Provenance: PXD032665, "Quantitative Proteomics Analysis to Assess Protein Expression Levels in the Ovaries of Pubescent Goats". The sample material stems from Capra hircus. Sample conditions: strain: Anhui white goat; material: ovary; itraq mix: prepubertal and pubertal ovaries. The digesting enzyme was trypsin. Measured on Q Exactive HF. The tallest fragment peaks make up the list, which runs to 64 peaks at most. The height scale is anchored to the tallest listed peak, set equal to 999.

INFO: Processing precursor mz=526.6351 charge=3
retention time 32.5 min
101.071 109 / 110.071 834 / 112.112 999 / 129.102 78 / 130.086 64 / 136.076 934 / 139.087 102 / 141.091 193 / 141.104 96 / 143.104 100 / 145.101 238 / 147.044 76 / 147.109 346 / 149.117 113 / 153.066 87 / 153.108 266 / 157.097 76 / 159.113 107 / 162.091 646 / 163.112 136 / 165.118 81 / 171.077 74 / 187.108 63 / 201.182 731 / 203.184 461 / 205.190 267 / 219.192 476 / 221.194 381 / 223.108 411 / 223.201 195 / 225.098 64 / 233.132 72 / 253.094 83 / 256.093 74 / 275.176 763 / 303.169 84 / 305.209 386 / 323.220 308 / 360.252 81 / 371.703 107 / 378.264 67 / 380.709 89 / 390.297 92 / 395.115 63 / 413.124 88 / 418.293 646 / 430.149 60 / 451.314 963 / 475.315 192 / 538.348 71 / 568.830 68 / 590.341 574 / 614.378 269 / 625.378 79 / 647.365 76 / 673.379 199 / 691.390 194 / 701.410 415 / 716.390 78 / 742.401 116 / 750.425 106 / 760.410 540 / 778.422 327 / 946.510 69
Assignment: [iTRAQ8plex]-IGDTSVSYK[iTRAQ8plex]
ID confidence: high
Modifications: an iTRAQ 8-plex tag on the N-terminus and an iTRAQ 8-plex tag on K9
Share of listed intensity explained: 36%
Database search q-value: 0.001
Neutral mass: 1576.883 Da
Peaks accounted for:
451.314	y1
136.076	immonium Y
418.293	b1
590.341	b3
760.410	b5-H2O
701.410	y3
305.209	tag ion
778.422	b5
614.378	y2
673.379	b4-H2O
691.390	b4
475.315	b2
750.425	a5
390.297	a1
946.510	b7-H2O